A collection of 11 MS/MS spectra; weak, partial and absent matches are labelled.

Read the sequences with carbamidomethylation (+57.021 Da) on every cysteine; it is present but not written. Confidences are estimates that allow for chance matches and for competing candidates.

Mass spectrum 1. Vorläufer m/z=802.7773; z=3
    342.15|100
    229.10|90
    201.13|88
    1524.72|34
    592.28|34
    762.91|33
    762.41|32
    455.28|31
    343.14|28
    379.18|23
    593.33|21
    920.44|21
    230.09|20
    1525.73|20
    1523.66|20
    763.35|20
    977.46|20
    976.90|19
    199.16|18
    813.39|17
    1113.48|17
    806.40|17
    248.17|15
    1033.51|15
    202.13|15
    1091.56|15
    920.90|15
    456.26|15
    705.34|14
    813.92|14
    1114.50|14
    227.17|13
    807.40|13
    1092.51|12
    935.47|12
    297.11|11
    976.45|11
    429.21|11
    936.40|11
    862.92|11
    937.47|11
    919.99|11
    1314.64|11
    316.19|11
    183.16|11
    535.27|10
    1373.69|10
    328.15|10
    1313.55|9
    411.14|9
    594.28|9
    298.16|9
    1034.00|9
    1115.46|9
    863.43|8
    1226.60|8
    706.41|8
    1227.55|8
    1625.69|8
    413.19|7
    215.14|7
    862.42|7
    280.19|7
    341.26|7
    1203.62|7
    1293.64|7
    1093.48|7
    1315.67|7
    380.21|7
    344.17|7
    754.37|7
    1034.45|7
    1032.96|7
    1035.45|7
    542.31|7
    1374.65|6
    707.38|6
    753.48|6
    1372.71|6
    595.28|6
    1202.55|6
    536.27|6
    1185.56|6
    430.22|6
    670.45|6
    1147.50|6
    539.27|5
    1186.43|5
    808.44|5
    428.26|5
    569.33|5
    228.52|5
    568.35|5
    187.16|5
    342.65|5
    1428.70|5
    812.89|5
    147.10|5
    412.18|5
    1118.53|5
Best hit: unknown

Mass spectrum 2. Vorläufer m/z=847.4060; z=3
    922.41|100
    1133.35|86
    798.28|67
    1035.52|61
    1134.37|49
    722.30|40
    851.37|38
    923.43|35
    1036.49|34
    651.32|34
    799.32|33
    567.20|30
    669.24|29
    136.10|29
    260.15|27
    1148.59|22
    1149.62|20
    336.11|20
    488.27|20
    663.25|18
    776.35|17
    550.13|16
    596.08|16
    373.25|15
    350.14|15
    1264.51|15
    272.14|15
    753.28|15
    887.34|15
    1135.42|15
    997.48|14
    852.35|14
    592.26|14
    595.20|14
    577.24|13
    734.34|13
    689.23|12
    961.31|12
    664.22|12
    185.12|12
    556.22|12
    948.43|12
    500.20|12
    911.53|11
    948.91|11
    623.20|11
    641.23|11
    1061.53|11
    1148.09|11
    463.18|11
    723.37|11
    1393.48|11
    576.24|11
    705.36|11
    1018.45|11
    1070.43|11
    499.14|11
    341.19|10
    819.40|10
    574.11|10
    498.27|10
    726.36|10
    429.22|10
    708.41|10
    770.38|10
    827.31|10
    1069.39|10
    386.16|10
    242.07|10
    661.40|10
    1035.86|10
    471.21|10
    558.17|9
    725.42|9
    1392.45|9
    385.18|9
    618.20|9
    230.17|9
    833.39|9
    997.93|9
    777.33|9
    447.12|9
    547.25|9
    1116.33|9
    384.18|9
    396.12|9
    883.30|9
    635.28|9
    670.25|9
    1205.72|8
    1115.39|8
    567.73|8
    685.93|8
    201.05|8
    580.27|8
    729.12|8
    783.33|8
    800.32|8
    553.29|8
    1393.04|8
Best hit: M[+15.9949]VHN[+0.9840]GIEYGDMQLIAEAYDLLK
Certainty: 0.90
Alternative assignments: none close
PTMs: oxidation on M1 and deamidation on N4; Elemental formula: C112H174N26O37S2; Theoretical neutral mass: 2539.1975 Da; Mass error: -0.5 ppm; Matched intensity: 54%; Cleavages seen: 17 of 21; Stretches of unproven order: M1-H3, G9-D10, L21-K22
Assigned peaks: 136.10 is Imm-Y; 260.15 is y2; 373.25 is y3; 384.18 is b3; 471.21 is y4-NH3 or a4; 488.27 is y4; 499.14 is b4; 556.22 is b5; 567.20 is b10++; 641.23 is a6; 651.32 is y5; 669.24 is b6; 670.25 is b6 isotope; 705.36 is y6-NH3; 722.30 is y6; 723.37 is y6 isotope; 798.28 is b7; 799.32 is b7 isotope; 833.39 is y7-H2O; 851.37 is y7; 852.35 is y7 isotope; 922.41 is y8; 923.43 is y8 isotope; 961.31 is b8; 1035.52 is y9; 1115.39 is b10-H2O; 1116.33 is b10-NH3; 1133.35 is b10; 1134.37 is b10 isotope; 1148.59 is y10; 1149.62 is y10 isotope; 1264.51 is b11; 1392.45 is b12

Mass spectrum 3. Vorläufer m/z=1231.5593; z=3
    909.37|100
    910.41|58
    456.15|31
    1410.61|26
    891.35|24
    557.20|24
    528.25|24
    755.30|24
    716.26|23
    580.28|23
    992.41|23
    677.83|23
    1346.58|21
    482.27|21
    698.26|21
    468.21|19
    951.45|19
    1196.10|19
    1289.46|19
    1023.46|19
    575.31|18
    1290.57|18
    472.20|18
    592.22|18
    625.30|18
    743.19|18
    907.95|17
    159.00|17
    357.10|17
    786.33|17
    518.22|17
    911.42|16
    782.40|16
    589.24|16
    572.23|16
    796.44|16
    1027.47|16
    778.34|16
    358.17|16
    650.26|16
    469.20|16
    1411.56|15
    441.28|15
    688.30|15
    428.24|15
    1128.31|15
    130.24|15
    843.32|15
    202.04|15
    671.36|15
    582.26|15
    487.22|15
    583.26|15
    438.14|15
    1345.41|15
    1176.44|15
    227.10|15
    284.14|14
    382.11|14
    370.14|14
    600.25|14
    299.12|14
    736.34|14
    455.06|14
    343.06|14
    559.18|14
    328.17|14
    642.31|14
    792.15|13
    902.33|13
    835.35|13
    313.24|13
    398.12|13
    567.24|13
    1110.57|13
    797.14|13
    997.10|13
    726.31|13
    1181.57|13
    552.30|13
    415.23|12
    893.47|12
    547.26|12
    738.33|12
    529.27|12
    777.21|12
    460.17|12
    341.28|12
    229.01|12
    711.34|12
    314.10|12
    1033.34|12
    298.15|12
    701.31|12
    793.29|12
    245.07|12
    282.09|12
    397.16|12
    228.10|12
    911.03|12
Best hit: DLESTGLGFMGM[+15.9949]GVSGGEEGALWGPSLMPGGTEASYK isolated at M+1
Certainty: 0.40
Alternative assignments: DLESTGLGFM[+15.9949]GMGVSGGEEGALWGPSLMPGGTEASYK isolated at M+1 (confidence 0.35); DLESTGLGFMGMGVSGGEEGALWGPSLM[+15.9949]PGGTEASYK isolated at M+1 (confidence 0.15)
Assigned peaks, taking the likeliest candidate: 159.00 is Imm-W; 229.01 is b2; 299.12 is y5++; 397.16 is y3; 468.21 is y4; 518.22 is a5; 688.30 is a7; 698.26 is y6; 716.26 is b7; 755.30 is y7; 891.35 is y9-H2O; 909.37 is y9; 910.41 is y9 isotope; 1023.46 is a10 or y10-NH3

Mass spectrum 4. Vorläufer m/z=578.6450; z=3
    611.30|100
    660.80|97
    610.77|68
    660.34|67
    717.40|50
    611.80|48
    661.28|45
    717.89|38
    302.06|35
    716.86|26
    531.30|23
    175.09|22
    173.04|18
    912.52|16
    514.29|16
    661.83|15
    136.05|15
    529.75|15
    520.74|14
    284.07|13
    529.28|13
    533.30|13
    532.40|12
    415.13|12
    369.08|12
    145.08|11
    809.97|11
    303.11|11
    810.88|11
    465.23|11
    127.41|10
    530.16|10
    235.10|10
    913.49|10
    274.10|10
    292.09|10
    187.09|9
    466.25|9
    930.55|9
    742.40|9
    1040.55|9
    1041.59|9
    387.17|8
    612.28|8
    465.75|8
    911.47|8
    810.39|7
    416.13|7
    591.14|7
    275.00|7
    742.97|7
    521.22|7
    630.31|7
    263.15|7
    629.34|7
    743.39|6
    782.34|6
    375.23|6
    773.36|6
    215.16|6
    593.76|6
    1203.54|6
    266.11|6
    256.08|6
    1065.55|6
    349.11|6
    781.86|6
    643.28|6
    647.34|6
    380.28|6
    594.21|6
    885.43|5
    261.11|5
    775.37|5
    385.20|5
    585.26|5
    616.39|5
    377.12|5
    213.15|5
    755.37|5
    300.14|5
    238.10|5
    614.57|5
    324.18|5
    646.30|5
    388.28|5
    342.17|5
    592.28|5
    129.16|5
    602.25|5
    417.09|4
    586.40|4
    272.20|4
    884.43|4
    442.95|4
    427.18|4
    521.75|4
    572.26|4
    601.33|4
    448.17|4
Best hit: N[+0.9840]GEIVYQGILDSLRR
Certainty: 0.98
Alternative assignments: none close
PTMs: deamidation on N1; Elemental formula: C75H124N22O25; Theoretical neutral mass: 1732.9108 Da; Mass error: +1.4 ppm; Matched intensity: 42%; Cleavages seen: 10 of 14; Stretches of unproven order: G8-L10, S12-R14
Assigned peaks: 136.05 is Imm-Y; 145.08 is a2; 173.04 is b2; 175.09 is y1; 266.11 is y4++; 274.10 is a3; 284.07 is b3-H2O; 302.06 is b3; 387.17 is a4; 415.13 is b4; 465.23 is y8++; 514.29 is b5 or y4-NH3; 529.75 is y9++; 531.30 is y4; 611.30 is y10++; 629.34 is y5-NH3; 646.30 is y5; 660.80 is y11++; 717.40 is y12++; 742.40 is y6-NH3; 809.97 is y14++; 911.47 is y8-H2O; 912.52 is y8-NH3; 913.49 is y8-NH3 isotope; 1040.55 is y9-NH3; 1203.54 is b11

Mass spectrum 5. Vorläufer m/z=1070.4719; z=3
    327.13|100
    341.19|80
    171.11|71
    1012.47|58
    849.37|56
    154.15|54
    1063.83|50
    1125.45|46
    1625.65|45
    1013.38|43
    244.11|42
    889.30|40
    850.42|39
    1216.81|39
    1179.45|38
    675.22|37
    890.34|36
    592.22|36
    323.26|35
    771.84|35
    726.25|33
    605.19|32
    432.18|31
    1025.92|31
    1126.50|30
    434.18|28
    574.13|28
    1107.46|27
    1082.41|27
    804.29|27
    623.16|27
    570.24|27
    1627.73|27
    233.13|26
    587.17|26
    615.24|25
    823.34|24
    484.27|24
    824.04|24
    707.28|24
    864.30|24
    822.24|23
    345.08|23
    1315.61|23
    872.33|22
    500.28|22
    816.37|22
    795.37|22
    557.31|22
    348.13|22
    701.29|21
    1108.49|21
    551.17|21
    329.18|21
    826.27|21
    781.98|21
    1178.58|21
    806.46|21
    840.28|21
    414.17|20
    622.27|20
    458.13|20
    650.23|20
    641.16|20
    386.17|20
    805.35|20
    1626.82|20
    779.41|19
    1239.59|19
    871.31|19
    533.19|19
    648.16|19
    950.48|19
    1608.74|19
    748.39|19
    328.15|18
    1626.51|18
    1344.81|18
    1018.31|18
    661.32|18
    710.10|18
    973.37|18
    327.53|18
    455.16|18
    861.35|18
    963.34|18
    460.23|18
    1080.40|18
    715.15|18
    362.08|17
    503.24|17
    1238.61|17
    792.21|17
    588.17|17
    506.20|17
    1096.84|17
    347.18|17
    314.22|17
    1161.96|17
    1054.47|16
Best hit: SASGECPAEPMDSEDM[+15.9949]LFILYTSGTTGTPK isolated at M+1
Certainty: 0.70
Alternative assignments: SASGECPAEPM[+15.9949]DSEDMLFILYTSGTTGTPK isolated at M+1 (confidence 0.20)
Assigned peaks, taking the likeliest candidate: 244.11 is y2; 327.13 is y3-H2O; 345.08 is y3 or b7++; 414.17 is b5-H2O; 432.18 is b5; 503.24 is y5; 574.13 is b6-H2O; 592.22 is b6; 661.32 is y7; 748.39 is y8; 823.34 is y15++; 849.37 is y9; 850.42 is y9 isotope; 861.35 is a9; 871.31 is b9-H2O; 889.30 is b9; 1012.47 is y10; 1013.38 is y10 isotope; 1125.45 is y11; 1126.50 is y11 isotope; 1238.61 is y12

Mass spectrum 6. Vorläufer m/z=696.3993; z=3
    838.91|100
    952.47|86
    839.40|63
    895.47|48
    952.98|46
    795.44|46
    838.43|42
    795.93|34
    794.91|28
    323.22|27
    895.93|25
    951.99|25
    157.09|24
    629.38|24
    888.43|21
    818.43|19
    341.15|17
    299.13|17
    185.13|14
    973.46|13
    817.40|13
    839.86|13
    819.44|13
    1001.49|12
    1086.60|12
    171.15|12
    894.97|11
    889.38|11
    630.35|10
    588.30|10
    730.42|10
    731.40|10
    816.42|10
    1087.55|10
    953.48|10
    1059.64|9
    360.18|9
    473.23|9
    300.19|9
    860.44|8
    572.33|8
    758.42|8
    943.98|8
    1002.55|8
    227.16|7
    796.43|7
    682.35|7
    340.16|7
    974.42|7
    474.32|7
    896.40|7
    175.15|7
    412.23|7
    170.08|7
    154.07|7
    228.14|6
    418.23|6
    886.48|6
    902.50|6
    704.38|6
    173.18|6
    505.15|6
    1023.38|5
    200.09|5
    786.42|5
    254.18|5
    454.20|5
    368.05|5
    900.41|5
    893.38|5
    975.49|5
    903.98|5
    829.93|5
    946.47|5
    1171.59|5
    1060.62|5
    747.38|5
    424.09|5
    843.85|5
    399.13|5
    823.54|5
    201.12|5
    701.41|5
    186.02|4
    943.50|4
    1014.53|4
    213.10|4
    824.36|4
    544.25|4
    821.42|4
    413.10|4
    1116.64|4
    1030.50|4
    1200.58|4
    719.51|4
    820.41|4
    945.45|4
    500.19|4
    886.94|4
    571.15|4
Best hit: ALNISPELILLASTGVIGQR and a sodium ion in place of a proton (+21.982 Da), position not fixed by the fragments
Certainty: 0.90
Alternative assignments: none close
Assigned peaks: 157.09 is a2 or y1-H2O; 175.15 is y1; 185.13 is b2; 299.13 is b3; 360.18 is y3; 412.23 is b4; 473.23 is y4; 572.33 is y5; 629.38 is y6; 630.35 is y6 isotope; 730.42 is y7; 747.38 is b7; 758.42 is b15++; 795.44 is y15++; 817.40 is y8; 838.91 is y16++; 860.44 is b8; 888.43 is y9; 889.38 is y9 isotope; 895.47 is y17++; 952.47 is y18++; 973.46 is b9; 974.42 is b9 isotope; 1001.49 is y10; 1002.55 is y10 isotope; 1086.60 is b10; 1087.55 is b10 isotope

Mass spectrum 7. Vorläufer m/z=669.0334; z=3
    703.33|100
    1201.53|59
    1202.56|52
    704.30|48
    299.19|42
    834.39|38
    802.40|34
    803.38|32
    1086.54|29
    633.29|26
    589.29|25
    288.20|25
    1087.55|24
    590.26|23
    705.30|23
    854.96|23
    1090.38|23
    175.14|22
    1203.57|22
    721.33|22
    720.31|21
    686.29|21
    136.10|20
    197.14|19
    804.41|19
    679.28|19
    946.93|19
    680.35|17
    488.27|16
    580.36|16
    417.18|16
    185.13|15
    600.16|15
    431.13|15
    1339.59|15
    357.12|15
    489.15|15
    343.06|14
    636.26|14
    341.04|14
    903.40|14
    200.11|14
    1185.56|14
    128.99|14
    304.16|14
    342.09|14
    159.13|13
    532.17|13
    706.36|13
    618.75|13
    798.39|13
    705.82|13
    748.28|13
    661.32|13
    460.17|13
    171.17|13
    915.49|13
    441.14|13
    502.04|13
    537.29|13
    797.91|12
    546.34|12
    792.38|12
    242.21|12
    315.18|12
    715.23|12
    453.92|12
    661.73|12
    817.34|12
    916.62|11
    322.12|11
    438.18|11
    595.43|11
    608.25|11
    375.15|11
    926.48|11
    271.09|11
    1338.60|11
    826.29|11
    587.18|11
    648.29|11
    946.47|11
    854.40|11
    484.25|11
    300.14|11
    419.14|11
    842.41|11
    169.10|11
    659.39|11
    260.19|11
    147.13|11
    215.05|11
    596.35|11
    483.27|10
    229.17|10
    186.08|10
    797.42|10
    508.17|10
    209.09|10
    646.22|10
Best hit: LGQLALAHN[+0.9840]GNLVNTAELR
Certainty: 0.80
Alternative assignments: LGQLALAHNGN[+0.9840]LVNTAELR (confidence 0.15)
Assigned peaks, taking the likeliest candidate: 171.17 is b2; 175.14 is y1; 209.09 is y3++; 271.09 is a3 or y2-NH3; 288.20 is y2; 299.19 is b3; 417.18 is y3; 460.17 is b9++; 483.27 is b5; 488.27 is y4; 589.29 is y5; 686.29 is y6-NH3; 703.33 is y6; 704.30 is y6 isotope; 705.82 is y13++; 797.91 is y15++; 802.40 is y7; 854.40 is y16++; 915.49 is y8; 946.93 is y18++; 1086.54 is y10; 1087.55 is y10 isotope; 1185.56 is b12-H2O; 1201.53 is y11; 1202.56 is y11 isotope; 1338.60 is y12

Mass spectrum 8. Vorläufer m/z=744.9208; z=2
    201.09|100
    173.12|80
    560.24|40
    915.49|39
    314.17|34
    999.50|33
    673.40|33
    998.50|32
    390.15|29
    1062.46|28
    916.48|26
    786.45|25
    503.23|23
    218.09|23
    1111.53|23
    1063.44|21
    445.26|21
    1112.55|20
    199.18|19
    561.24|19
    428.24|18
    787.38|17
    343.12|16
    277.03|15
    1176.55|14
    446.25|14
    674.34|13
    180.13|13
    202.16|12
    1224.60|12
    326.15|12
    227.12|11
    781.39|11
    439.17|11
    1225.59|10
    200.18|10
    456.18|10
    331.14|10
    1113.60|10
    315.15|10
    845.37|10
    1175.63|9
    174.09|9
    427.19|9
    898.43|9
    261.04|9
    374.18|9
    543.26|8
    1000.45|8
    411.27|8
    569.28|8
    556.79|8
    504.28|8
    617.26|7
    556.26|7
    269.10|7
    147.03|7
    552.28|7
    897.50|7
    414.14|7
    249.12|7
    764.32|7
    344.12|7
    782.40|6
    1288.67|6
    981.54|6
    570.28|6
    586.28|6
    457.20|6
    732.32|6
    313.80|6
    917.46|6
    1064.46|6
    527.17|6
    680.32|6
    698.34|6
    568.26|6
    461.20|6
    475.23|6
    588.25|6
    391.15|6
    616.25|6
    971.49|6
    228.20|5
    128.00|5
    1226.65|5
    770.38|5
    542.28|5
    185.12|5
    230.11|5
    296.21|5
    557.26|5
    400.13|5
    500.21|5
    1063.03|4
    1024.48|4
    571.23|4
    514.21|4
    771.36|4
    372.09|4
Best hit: TVIIM[+15.9949]ELIN[+0.9840]NIAK
Certainty: 0.75
Alternative assignments: TVIIM[+15.9949]ELINN[+0.9840]IAK (confidence 0.25)
Assigned peaks, taking the likeliest candidate: 147.03 is y1; 173.12 is a2; 201.09 is b2; 218.09 is y2; 296.21 is b3-H2O; 314.17 is b3; 331.14 is y3; 427.19 is b4 or y4-H2O; 428.24 is y4-NH3; 445.26 is y4; 542.28 is y5-H2O; 543.26 is y5-NH3; 556.26 is b5-H2O; 560.24 is y5; 561.24 is y5 isotope; 588.25 is y10++; 673.40 is y6; 674.34 is y6 isotope; 786.45 is y7; 897.50 is y8-H2O; 898.43 is y8-NH3; 915.49 is y8; 916.48 is y8 isotope; 1062.46 is y9; 1175.63 is y10; 1288.67 is y11

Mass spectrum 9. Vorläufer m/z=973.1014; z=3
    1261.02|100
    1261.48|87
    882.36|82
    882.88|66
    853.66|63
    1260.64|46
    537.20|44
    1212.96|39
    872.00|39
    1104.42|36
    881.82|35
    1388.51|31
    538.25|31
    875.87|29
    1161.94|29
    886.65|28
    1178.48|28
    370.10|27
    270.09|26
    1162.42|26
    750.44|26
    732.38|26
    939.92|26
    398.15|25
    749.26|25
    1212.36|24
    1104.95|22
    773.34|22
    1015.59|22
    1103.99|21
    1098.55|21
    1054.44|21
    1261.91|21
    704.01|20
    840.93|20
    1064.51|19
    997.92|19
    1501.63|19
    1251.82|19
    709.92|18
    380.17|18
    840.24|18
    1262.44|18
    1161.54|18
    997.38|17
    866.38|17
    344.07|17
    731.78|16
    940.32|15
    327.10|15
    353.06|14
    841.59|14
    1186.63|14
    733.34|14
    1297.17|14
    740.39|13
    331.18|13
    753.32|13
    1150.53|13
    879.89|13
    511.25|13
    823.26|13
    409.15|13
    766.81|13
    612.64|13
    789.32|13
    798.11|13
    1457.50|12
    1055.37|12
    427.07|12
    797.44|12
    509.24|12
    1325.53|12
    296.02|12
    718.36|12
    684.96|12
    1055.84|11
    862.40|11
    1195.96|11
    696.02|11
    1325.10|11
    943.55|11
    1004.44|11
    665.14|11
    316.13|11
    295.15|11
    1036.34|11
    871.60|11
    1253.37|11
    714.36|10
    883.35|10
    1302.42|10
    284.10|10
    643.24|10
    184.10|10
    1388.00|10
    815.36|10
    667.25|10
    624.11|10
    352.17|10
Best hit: GPN[+0.9840]GAPTDVDDDGENERPFALPDYQAR
Certainty: 0.80
Alternative assignments: GPNGAPTDVDDDGEN[+0.9840]ERPFALPDYQAR (confidence 0.20)
Assigned peaks, taking the likeliest candidate: 270.09 is b3; 327.10 is b4; 380.17 is b5-H2O; 398.15 is b5; 537.20 is y4; 749.26 is y6; 853.66 is y14++; 862.40 is y7; 882.36 is y15++; 1054.44 is y18++; 1104.42 is y19++; 1161.54 is y20++; 1212.36 is b13 or y21++; 1261.02 is y22++

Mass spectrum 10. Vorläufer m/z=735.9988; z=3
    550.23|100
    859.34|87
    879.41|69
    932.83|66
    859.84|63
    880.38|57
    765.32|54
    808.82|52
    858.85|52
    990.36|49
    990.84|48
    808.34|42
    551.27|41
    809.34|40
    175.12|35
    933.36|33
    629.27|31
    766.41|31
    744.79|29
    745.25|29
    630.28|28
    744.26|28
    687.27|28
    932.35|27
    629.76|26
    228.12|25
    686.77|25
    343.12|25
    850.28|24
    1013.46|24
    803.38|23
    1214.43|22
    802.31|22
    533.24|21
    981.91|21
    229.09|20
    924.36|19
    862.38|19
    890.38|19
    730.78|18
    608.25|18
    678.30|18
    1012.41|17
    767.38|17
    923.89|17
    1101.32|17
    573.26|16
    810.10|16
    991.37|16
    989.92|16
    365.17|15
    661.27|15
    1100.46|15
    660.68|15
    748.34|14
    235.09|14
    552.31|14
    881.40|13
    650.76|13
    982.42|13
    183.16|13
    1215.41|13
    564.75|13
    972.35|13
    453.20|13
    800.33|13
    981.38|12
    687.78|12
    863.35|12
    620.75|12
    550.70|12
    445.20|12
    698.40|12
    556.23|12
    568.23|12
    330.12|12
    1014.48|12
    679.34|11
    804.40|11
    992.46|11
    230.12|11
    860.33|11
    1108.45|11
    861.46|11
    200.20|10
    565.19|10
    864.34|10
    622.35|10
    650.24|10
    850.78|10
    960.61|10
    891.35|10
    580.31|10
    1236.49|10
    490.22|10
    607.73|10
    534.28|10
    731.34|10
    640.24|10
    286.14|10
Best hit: GGLDFTKDDENINSQPFMR with a sodium ion in place of a proton (+21.982 Da); the site is not settled
Certainty: 0.90
Alternative assignments: none close
Assigned peaks: 175.12 is y1; 200.20 is a3; 228.12 is b3; 343.12 is b4; 453.20 is y3; 490.22 is b5; 550.23 is y4; 550.70 is b10++; 573.26 is b6-H2O or y14+++; 607.73 is b11++; 629.27 is y10++; 678.30 is y5; 686.77 is y11++; 744.26 is y12++; 748.34 is y6-NH3; 765.32 is y6; 766.41 is y6 isotope; 808.82 is y13++; 859.34 is y14++; 862.38 is y7-NH3; 863.35 is y7-NH3 isotope; 879.41 is y7; 932.83 is y15++; 990.36 is y16++; 1100.46 is b10; 1214.43 is b11; 1215.41 is b11 isotope

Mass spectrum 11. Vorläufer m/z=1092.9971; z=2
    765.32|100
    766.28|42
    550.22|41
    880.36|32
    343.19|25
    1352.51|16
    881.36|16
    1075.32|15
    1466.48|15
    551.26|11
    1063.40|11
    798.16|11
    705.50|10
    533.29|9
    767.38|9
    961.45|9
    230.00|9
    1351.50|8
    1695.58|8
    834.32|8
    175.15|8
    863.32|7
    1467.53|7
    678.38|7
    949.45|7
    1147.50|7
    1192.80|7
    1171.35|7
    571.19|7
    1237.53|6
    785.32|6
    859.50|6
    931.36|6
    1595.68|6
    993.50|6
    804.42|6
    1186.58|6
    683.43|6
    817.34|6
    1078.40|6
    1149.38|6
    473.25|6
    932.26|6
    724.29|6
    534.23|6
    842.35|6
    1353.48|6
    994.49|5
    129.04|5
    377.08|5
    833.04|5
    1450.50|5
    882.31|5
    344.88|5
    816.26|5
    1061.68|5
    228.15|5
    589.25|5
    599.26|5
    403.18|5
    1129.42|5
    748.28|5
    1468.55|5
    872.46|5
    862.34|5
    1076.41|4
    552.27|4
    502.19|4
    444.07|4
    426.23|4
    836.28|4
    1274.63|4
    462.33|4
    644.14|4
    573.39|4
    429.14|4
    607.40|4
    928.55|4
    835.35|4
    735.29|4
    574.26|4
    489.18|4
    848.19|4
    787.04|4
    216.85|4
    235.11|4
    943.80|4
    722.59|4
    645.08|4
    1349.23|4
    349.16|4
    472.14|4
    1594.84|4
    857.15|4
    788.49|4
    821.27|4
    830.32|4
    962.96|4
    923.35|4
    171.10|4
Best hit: GGLDFTKDDENIN[+0.9840]SQPFMR
Certainty: 0.98
Alternative assignments: none close
PTMs: deamidation on N13; Elemental formula: C93H141N25O34S; Theoretical neutral mass: 2183.9793 Da; Mass error: +0.1 ppm; Matched intensity: 52%; Cleavages seen: 14 of 18; Stretches of unproven order: G1-L3, P16-M18
Assigned peaks: 175.15 is y1; 228.15 is b3; 343.19 is b4; 462.33 is a5; 472.14 is b5-H2O; 533.29 is y4-NH3; 550.22 is y4; 551.26 is y4 isotope; 678.38 is y5; 748.28 is y6-NH3; 765.32 is y6; 766.28 is y6 isotope; 798.16 is y13++; 816.26 is b8-H2O; 817.34 is b8-NH3; 834.32 is b8; 835.35 is b8 isotope; 862.34 is y7-H2O; 863.32 is y7-NH3; 880.36 is y7; 881.36 is y7 isotope; 931.36 is b9-H2O; 949.45 is b9; 993.50 is y8; 1078.40 is b10; 1351.50 is y11; 1466.48 is y12; 1467.53 is y12 isotope; 1695.58 is y14

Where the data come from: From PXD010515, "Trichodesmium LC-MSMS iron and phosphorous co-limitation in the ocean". Species: Trichodesmium erythraeum IMS101. The sample: strain: IMS101. Proteolysis: trypsin. Instrument: Orbitrap Fusion. Fragment masses are of low resolution, good to about 0.5 m/z.